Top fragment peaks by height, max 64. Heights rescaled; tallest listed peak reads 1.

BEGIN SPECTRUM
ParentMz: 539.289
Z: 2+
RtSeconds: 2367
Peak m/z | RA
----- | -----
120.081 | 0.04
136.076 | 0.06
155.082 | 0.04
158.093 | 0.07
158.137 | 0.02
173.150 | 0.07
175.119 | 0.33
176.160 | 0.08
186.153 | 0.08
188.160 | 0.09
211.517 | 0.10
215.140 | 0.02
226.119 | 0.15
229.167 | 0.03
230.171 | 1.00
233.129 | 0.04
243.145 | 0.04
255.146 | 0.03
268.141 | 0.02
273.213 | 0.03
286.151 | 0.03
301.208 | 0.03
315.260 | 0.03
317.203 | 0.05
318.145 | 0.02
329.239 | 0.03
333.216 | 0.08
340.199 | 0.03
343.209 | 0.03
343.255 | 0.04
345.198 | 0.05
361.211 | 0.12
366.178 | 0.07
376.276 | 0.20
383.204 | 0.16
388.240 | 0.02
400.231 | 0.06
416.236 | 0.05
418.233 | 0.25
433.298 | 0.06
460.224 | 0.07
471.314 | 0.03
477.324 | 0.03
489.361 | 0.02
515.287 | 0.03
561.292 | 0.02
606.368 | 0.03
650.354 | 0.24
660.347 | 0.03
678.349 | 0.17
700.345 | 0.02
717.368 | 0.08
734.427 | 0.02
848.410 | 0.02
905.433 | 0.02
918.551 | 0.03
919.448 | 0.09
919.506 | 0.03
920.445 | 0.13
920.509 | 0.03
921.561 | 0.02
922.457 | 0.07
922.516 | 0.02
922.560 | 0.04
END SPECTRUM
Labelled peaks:
| m/z | ion |
|---|---|
| 175.119 | y1 +R |
| 400.231 | y3 +PQ |
| 660.347 | y5 +PY |
| 717.368 | y6 +G |
| 361.211 | b1 +[+229.1629]-M |
| 418.233 | b2 +G |
| 515.287 | b3 +P |
| 678.349 | b4 +Y |
| 158.093 | y1-NH3 |
| 286.151 | y2-NH3 |
| 383.204 | y3-NH3 |
| 700.345 | y6-NH3 |
| 333.216 | a1 |
| 650.354 | a4 |
| 318.145 | int GPY |
| 136.076 | Imm-Y |
| 230.171 | tag ion |
Call: [+229.1629]-MGPYPQR, probability 95%
Mods: a TMT 6/10/11-plex tag on the N-terminus; Formula: C45[13C]4H77N12[15N]O12S; Monoisotopic mass: 1076.5640 Da; Explained intensity: 54%; Source protein: Hypoxia up-regulated protein 1 (Hyou1, Q9JKR6); Residues: 473-479; Residues the ladder does not order: P5-Q6

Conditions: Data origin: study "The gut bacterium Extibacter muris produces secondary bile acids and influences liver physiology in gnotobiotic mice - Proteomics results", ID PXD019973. Biological source: Mus musculus. Sample conditions: material: liver. Protein digestion was performed with trypsin. The data come from Q Exactive HF.